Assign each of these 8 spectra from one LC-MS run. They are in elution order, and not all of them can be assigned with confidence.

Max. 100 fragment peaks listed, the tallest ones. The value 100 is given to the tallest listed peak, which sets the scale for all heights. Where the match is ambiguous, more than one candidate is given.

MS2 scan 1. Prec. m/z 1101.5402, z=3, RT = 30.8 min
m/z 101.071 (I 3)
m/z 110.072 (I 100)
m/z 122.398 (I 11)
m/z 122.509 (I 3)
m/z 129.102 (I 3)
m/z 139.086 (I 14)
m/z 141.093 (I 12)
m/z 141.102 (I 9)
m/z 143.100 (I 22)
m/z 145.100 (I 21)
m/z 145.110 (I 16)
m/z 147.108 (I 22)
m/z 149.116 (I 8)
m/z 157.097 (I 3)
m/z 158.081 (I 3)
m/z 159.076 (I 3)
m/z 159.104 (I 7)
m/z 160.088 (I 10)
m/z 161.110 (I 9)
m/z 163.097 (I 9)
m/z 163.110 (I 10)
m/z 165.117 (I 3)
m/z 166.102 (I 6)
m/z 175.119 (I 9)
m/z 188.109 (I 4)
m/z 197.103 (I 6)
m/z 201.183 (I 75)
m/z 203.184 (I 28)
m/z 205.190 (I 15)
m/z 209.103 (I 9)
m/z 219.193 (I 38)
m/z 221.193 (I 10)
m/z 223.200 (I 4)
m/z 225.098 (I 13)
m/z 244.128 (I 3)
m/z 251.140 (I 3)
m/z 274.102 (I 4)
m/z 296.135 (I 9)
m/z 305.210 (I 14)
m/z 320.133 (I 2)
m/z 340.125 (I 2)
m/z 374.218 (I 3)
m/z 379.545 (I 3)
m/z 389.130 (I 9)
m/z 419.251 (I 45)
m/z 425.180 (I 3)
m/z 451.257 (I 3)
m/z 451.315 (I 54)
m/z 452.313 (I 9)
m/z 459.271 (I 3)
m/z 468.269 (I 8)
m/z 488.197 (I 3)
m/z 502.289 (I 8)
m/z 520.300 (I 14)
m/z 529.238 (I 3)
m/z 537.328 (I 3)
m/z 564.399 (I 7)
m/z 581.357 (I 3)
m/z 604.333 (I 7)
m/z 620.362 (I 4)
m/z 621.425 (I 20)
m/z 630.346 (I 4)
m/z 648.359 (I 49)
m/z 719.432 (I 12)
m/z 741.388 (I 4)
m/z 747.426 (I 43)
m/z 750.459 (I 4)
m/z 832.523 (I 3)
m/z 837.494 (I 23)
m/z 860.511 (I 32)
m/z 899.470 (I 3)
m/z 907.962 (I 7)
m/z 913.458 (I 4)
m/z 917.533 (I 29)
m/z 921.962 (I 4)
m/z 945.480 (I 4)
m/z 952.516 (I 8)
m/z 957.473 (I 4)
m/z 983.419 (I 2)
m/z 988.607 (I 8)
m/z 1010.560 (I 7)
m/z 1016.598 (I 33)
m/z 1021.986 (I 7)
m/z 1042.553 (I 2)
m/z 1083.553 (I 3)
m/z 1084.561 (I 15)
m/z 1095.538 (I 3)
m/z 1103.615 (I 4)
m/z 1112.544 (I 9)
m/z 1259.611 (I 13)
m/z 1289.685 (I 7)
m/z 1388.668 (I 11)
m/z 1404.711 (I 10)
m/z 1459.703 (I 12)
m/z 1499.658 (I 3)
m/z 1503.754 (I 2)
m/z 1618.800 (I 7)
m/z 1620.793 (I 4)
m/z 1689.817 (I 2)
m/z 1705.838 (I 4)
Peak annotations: 451.32 = y1; 564.40 = y2; 621.43 = y3; 750.46 = y4; 837.49 = y5; 952.52 = y6; 1112.54 = y7; 1259.61 = y8; 1388.67 = y9; 1459.70 = y10; 419.25 = b1; 520.30 = b2; 648.36 = b3; 747.43 = b4; 860.51 = b5; 917.53 = b6; 1016.60 = b7; 1103.62 = b8; 1289.69 = b10; 1404.71 = b11; 1618.80 = b13; 1705.84 = b14; 921.96 = b15^2+; 957.47 = b16^2+; 1021.99 = b17^2+; 1095.54 = b18^2+; 502.29 = b2-H2O; 630.35 = b3-H2O; 913.46 = b15-NH3^2+; 620.36 = a3; 719.43 = a4; 988.61 = a7; 129.10 = int GV-CO; 157.10 = int GV; 159.08 = int SA; 197.10 = int SH-CO; 209.10 = int HA; 225.10 = int SH; 244.13 = int GVS; 274.10 = int SAD; 296.14 = int SHA; 340.13 = int DSH; 389.13 = int SADD; 101.07 = imm Q; 110.07 = imm H; 305.21 = whole tag
Top candidate: (+304.21)-NTQVLGVSADDVDSHAEFC(+57.02)DSEGLK(+304.21) isolated at M+1, probability 99%
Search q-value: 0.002
Source protein: thioredoxin-dependent peroxiredoxin (MAE_15330, B0JV21)

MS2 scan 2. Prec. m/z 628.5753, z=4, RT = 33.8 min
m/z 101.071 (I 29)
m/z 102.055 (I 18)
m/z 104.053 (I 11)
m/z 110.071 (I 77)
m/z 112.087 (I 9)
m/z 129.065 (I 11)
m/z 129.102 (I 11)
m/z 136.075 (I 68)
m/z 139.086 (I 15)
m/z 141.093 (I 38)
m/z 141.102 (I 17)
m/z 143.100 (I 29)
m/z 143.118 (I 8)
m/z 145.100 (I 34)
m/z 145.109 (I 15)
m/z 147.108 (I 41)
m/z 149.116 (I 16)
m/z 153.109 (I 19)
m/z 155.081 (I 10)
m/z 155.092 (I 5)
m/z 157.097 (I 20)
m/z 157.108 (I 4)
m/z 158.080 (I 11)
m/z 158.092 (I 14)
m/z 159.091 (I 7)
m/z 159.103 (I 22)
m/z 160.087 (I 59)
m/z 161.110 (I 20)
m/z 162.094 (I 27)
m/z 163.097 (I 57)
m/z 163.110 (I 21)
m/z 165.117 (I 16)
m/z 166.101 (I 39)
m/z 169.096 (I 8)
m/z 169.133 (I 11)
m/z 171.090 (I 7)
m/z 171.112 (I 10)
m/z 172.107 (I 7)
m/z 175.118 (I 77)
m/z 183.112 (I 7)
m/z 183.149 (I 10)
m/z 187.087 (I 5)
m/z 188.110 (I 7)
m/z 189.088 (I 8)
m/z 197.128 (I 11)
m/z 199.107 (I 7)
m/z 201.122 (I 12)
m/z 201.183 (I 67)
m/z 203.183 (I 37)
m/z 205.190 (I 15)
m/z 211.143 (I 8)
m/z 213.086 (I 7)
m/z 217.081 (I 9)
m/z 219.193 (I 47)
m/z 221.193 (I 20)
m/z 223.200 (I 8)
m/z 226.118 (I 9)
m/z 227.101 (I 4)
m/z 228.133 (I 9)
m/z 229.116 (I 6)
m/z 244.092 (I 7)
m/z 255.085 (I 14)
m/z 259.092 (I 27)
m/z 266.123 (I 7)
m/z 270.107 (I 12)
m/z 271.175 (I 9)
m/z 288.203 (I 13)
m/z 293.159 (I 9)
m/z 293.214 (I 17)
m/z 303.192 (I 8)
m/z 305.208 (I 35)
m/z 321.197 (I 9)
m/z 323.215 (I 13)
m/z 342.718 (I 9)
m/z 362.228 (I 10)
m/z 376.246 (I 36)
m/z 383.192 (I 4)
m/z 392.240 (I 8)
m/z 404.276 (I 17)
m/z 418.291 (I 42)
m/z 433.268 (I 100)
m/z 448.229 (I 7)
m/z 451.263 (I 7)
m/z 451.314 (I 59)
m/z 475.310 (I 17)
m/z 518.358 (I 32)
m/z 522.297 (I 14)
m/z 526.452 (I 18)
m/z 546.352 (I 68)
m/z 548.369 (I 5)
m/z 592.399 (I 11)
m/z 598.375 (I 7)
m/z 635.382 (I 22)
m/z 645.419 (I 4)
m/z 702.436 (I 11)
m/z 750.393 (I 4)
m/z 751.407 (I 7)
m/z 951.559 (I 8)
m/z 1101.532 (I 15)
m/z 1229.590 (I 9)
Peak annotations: 175.12 = y1; 288.20 = y2; 451.26 = y3; 522.30 = y4; 635.38 = y5; 1101.53 = y9; 1229.59 = y10; 376.25 = b1; 433.27 = b2; 546.35 = b3; 645.42 = b4; 702.44 = b5; 157.11 = y1-H2O; 158.09 = y1-NH3; 271.18 = y2-NH3; 518.36 = a3; 228.13 = int VGA; 244.09 = int GAD; 270.11 = int DGP; 101.07 = imm Q; 104.05 = imm M; 110.07 = imm H; 112.09 = imm R-NH3; 136.08 = imm Y; 305.21 = whole tag
Top candidate: (+304.21)-AGIVGADGPTHQGMYDIAYLR isolated at M+2, probability 98%
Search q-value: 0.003
Source protein: 1-deoxy-D-xylulose-5-phosphate synthase (dxs, B0JL88)

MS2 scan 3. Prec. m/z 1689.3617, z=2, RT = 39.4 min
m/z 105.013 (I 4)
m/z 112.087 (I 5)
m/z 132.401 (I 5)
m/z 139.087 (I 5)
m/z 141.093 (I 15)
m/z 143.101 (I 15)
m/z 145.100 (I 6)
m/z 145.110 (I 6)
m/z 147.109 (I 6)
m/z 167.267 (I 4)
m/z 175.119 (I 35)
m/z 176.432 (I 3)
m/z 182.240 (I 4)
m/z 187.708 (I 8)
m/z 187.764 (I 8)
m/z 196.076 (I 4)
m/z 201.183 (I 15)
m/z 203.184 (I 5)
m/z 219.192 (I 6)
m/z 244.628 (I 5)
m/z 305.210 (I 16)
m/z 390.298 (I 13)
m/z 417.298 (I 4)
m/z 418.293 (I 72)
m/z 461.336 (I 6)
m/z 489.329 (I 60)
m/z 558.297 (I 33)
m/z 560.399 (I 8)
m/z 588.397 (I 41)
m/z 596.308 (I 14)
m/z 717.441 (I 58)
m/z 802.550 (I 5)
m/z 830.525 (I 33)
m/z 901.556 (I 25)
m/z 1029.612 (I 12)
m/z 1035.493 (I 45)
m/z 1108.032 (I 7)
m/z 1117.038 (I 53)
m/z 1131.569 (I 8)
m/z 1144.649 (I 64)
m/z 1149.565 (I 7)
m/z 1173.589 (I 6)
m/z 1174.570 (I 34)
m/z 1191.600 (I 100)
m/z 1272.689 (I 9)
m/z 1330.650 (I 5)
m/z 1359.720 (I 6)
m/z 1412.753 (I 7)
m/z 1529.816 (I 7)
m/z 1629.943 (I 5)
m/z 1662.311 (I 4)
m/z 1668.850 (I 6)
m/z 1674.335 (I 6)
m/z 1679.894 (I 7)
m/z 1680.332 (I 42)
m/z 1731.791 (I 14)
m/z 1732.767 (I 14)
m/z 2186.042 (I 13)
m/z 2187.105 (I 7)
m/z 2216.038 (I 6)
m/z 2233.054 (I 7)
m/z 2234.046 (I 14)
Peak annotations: 175.12 = y1; 558.30 = y5; 1191.60 = y10; 2233.05 = y23; 1117.04 = y23^2+; 1174.57 = y24^2+; 1330.65 = y27^2+; 418.29 = b1; 489.33 = b2; 588.40 = b3; 717.44 = b4; 830.53 = b5; 901.56 = b6; 1029.61 = b7; 1144.65 = b8; 1272.69 = b10; 1359.72 = b11; 1173.59 = y10-H2O; 1731.79 = y17-NH3; 2216.04 = y23-NH3; 1108.03 = y23-H2O^2+; 1412.75 = b12-H2O; 390.30 = a1; 461.34 = a2; 560.40 = a3; 1680.33 = precursor-NH3^2+; 112.09 = imm R-NH3; 305.21 = whole tag; 2234.05 = y23 M+1
Top candidate: (+304.21)-LAVELAQN(+0.98)GASAVVGPSGGSDGWAYRPSAQR isolated at M+1, probability 90%
Source protein: Phycobilisome rod linker polypeptide (cpcC1, B0JHB8)

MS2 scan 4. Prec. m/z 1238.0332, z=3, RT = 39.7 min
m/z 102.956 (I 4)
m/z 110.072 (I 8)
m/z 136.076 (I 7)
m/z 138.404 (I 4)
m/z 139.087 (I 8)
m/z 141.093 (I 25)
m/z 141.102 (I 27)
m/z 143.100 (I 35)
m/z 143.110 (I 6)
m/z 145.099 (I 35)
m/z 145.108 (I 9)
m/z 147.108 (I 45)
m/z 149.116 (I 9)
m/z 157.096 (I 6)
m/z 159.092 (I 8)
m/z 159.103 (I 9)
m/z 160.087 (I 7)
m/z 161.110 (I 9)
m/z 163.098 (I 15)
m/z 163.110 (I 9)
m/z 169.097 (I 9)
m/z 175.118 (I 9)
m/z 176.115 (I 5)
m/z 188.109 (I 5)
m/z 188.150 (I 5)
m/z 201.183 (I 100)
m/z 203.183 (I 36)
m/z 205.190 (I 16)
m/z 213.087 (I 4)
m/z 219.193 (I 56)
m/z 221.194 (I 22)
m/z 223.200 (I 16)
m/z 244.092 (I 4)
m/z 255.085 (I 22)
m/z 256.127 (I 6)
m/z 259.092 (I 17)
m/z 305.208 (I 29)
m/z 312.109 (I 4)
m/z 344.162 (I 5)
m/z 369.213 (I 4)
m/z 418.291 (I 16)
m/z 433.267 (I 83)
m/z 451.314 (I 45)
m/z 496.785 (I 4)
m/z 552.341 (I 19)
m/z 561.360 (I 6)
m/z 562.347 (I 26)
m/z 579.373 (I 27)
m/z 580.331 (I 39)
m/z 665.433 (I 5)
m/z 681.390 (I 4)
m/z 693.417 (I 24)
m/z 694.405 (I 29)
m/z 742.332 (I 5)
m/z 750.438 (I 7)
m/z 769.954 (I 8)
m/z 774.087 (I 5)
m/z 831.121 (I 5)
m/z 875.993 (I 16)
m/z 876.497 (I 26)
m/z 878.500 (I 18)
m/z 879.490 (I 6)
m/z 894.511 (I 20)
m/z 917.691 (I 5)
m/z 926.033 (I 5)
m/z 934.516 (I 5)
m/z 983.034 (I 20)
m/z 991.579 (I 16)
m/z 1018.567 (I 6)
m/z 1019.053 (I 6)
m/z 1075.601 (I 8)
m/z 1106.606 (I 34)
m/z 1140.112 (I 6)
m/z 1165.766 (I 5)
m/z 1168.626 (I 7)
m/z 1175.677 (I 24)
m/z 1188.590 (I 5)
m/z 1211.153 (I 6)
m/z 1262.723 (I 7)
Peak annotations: 451.31 = y1; 579.37 = y2; 894.51 = y5; 1175.68 = y8; 1262.72 = y9; 433.27 = b1; 580.33 = b2; 693.42 = b3; 750.44 = b4; 878.50 = b5; 991.58 = b6; 1106.61 = b7; 769.95 = b8^2+; 875.99 = b10^2+; 983.03 = b12^2+; 561.36 = y2-H2O; 562.35 = y2-NH3; 876.50 = y5-H2O; 552.34 = a2; 256.13 = int SPA; 305.21 = whole tag
Top candidate: (+304.21)-QFLGQLDK(+304.21)PDVDAIEGLSPAISIDQK(+304.21) isolated at M+2, probability 99%
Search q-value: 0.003
Source protein: UvrABC system protein A (uvrA, B0JMD4)

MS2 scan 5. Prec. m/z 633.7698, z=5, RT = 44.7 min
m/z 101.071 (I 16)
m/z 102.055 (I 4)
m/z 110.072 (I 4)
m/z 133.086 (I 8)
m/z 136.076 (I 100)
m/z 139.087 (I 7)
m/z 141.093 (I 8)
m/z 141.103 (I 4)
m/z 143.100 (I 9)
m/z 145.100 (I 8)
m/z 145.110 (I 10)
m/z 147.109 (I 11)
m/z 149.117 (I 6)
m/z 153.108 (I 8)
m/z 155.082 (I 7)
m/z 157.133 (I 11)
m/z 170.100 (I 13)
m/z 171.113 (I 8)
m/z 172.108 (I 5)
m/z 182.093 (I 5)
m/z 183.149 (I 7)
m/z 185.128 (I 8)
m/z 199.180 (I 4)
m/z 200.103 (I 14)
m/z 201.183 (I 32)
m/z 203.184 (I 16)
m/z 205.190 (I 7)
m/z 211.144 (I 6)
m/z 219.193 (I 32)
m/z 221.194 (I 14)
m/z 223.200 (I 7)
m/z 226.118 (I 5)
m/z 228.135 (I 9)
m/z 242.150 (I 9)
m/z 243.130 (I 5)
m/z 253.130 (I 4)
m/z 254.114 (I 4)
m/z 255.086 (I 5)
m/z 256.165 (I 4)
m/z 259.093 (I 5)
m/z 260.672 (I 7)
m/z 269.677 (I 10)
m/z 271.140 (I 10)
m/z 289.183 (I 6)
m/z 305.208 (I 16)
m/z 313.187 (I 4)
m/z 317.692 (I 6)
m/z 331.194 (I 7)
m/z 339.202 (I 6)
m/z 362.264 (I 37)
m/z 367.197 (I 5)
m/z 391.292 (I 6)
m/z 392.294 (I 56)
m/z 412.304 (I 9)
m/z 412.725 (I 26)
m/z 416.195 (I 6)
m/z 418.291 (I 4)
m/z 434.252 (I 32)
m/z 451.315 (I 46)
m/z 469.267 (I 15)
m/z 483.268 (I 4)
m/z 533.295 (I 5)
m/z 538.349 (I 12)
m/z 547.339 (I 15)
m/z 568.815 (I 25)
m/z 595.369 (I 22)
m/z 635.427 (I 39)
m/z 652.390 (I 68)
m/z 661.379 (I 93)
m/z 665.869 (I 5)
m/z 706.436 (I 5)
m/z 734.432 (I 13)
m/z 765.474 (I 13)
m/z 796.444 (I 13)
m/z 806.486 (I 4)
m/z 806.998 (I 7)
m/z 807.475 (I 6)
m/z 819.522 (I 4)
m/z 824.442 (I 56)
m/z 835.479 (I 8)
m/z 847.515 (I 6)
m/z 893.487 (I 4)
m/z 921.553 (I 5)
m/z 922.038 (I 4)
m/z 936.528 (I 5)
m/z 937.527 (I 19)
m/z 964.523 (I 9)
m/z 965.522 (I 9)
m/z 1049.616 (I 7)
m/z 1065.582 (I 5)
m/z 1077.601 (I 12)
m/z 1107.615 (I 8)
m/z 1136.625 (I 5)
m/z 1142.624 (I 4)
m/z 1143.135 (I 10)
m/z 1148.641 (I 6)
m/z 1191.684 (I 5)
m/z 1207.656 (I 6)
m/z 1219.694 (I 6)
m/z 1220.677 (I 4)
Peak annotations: 451.32 = y1; 538.35 = y2; 269.68 = y2^2+; 595.37 = y3; 652.39 = y4; 765.47 = y5; 806.49 = y13^2+; 434.25 = b1; 547.34 = b2; 661.38 = b3; 824.44 = b4; 937.53 = b5; 1065.58 = b6; 1136.63 = b7; 1207.66 = b8; 1142.62 = b18^2+; 260.67 = y2-H2O^2+; 289.18 = y3-H2O^2+; 317.69 = y4-H2O^2+; 796.44 = a4; 157.13 = int AI-CO; 171.11 = int IG; 172.11 = int QA-CO; 183.15 = int PL-CO; 185.13 = int AI; 200.10 = int QA; 211.14 = int PL; 226.12 = int PQ; 228.14 = int LN; 242.15 = int LQ; 256.17 = int AAI; 271.14 = int QAA; 313.19 = int LQA; 483.27 = int TPQR; 101.07 = imm Q; 102.06 = imm E; 136.08 = imm Y; 1143.14 = b18^2+ M+1
Top candidate: (+304.21)-ELNYLQAAIETPQRPLAAIIGGSK(+304.21) isolated at M+3, probability 95% or (+304.21)-ELNYLQAAIETPQ(+0.98)RPLAAIIGGSK(+304.21) isolated at M+2, probability 5%
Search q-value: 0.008
Source protein: Phosphoglycerate kinase (pgk, B0JT86)

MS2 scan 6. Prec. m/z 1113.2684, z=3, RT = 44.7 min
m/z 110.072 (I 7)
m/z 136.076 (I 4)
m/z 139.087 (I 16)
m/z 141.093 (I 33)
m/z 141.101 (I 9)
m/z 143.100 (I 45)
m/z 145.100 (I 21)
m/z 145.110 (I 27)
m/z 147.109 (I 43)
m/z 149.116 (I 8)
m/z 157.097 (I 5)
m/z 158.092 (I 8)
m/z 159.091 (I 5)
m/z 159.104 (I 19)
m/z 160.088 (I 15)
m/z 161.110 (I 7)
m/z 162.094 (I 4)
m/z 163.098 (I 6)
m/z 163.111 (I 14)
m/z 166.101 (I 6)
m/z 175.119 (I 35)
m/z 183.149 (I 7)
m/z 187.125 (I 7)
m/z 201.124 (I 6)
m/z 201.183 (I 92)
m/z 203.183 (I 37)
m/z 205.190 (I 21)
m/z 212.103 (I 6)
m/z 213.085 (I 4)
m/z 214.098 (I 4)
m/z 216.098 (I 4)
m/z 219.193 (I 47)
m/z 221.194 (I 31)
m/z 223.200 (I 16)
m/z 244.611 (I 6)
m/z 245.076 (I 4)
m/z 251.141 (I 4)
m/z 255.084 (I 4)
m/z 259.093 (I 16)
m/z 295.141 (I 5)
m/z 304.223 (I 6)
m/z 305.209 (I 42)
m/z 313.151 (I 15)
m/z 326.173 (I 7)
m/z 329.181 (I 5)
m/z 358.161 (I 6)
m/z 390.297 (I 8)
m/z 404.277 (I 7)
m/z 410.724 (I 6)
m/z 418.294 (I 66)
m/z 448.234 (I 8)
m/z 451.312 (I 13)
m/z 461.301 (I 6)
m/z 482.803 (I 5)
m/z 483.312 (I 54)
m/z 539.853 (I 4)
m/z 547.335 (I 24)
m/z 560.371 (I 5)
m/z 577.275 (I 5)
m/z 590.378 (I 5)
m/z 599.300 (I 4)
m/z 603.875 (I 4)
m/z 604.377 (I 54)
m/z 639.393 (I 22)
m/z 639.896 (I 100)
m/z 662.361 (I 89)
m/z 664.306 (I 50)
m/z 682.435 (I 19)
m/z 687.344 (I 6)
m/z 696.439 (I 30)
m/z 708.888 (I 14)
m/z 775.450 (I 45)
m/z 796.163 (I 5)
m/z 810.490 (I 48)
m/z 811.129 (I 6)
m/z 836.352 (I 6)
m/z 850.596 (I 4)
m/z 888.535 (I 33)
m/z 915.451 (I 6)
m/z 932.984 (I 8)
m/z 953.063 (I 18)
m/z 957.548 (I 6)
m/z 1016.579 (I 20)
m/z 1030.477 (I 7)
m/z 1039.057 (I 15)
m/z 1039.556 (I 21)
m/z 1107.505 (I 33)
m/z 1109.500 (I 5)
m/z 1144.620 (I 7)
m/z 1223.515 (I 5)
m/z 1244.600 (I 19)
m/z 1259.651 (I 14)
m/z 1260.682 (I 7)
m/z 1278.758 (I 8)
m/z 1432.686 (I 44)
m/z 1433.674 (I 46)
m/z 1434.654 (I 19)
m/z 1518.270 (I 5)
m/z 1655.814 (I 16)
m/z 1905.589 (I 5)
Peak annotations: 175.12 = y1; 448.23 = y3; 577.28 = y4; 664.31 = y5; 836.35 = y7; 1107.51 = y10; 1432.69 = y13; 932.98 = y14^2+; 1039.06 = y16^2+; 418.29 = b1; 547.34 = b2; 662.36 = b3; 775.45 = b4; 888.54 = b5; 1016.58 = b6; 158.09 = y1-NH3; 390.30 = a1; 329.18 = int SLAG; 358.16 = int EDI; 305.21 = whole tag; 1039.56 = y16^2+ M+1
Top candidate: (+304.21)-LEDIIQQN(+0.98)LVK(+304.21)PIDSLAGDSELC(+57.02)R isolated at M+2, probability 65% or (+304.21)-LEDIIQQNLVK(+304.21)PIDSLAGDSELC(+57.02)R isolated at M+3, probability 20% or (+304.21)-LEDIIQQ(+0.98)NLVK(+304.21)PIDSLAGDSELC(+57.02)R isolated at M+2, probability 5%
Source protein: Chitinase (MAE_26300, B0JIF4)

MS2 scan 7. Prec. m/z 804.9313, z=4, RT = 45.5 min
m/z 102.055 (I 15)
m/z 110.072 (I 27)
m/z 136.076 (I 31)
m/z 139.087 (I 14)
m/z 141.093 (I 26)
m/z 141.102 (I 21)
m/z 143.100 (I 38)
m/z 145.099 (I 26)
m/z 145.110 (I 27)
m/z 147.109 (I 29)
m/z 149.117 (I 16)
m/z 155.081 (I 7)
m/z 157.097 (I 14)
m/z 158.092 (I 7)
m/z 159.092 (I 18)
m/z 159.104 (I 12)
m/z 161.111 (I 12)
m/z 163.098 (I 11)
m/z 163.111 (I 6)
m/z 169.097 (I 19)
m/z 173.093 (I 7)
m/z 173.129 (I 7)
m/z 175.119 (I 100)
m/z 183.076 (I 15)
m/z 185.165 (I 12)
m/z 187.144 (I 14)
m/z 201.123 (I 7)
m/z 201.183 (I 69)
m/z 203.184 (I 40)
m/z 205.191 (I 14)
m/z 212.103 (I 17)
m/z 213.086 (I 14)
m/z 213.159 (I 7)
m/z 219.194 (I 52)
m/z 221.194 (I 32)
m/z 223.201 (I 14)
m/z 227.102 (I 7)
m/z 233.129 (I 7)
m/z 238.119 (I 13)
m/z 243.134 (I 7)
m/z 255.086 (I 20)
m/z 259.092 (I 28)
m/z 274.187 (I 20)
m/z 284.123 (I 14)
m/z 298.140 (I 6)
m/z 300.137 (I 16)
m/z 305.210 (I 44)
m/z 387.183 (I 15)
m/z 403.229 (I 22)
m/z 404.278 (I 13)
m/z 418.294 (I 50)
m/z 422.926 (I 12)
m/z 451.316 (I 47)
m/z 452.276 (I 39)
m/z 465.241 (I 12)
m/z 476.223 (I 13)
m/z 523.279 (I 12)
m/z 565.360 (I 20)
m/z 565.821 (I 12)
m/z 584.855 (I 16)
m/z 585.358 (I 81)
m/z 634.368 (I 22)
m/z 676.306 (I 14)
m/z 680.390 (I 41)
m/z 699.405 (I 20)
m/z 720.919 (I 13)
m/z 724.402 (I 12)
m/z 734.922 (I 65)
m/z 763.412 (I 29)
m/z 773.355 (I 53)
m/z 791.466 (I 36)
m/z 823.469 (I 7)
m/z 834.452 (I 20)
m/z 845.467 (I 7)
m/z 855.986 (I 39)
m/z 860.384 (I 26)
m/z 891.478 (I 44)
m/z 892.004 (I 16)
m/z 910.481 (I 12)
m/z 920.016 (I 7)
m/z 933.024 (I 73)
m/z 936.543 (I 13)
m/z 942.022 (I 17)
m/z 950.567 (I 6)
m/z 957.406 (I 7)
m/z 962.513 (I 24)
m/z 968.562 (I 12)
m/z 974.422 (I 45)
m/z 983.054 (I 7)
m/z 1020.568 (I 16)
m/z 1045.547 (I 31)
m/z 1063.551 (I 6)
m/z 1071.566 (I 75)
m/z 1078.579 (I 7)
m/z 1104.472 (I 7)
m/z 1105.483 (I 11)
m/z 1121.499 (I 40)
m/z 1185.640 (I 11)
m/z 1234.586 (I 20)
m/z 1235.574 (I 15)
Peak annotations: 175.12 = y1; 476.22 = y3; 676.31 = y5; 773.36 = y6; 387.18 = y6^2+; 860.38 = y7; 974.42 = y8; 1121.50 = y9; 1234.59 = y10; 452.28 = b1; 565.36 = b2; 680.39 = b3; 585.36 = b5^2+; 699.41 = b7^2+; 734.92 = b8^2+; 791.47 = b9^2+; 855.99 = b10^2+; 942.02 = b12^2+; 158.09 = y1-NH3; 957.41 = y8-NH3; 1104.47 = y9-NH3; 933.02 = b12-H2O^2+; 983.05 = b13-NH3^2+; 298.14 = int PAE; 300.14 = int PMA; 102.06 = imm E; 159.09 = imm W; 305.21 = whole tag; 1105.48 = y9-NH3 M+1
Top candidate: (+304.21)-FIN(+0.98)GK(+304.21)PMAIEATVIFNSPAEWDR isolated at M+1, probability 90%
Source protein: Photosystem II reaction center Psb28 protein (psb28, B0JGJ5)

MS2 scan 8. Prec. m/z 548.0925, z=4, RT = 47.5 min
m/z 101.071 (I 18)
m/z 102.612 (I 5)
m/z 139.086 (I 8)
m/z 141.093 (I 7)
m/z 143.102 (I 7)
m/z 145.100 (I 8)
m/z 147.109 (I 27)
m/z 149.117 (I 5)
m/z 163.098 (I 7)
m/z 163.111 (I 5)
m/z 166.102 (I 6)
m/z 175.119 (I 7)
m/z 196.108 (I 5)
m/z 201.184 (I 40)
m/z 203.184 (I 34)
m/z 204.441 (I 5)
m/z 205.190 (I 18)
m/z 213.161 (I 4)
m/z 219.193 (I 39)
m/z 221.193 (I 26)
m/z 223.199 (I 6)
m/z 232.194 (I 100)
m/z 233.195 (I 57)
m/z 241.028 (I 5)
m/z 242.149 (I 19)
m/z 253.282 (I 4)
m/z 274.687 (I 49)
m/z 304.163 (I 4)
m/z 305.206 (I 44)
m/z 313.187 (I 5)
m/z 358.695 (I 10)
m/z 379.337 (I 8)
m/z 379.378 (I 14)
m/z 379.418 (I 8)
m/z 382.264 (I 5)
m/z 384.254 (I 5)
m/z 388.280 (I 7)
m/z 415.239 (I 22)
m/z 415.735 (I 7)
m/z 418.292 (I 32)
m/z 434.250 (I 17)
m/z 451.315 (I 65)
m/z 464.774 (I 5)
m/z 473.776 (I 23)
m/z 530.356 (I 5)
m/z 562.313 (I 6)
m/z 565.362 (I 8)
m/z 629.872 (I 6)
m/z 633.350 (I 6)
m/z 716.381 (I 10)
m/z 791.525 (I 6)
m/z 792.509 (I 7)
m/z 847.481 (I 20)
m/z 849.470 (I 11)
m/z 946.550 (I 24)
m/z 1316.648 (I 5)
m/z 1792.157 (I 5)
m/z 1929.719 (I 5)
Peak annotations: 451.32 = y1; 274.69 = y2^2+; 565.36 = y8^2+; 434.25 = b1; 562.31 = b2; 633.35 = b3; 847.48 = b5; 946.55 = b6; 530.36 = y2-H2O; 716.38 = b4-H2O; 242.15 = int ALG; 313.19 = int LQA; 101.07 = imm Q
Top candidate: (+304.21)-EQATIVLQALGLVPK(+304.21) isolated at M+1, probability 99%
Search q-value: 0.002
Source protein: DUF541 domain-containing protein (MAE_62150, B0JL38)

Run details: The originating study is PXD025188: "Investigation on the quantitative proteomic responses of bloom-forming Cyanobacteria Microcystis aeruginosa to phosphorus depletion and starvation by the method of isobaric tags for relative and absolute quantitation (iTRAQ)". Organism(s): Microcystis aeruginosa. Cells ground in liquid nitrogen, TCA/acetone precipitation, SDT lysis, FASP trypsin digestion, 8-plex iTRAQ labelling, pooled, SCX fractionation into 15 fractions, C18 nanoLC-MS/MS (60 min) on Q Exactive, positive mode, top-10 HCD. Recorded for this sample: strain: FACHB-905; material: cells; medium: BG-11 with varied phosphorus; time: 7 days; mixed conditions: phosphorus 5.4 mg/L (2 replicates), 0.054 mg/L (3 replicates), 0 mg/L (3 replicates); fraction: SCX fraction 9. Enzyme used for proteolysis: trypsin. Instrument: Q Exactive HF (fragmentation by HCD).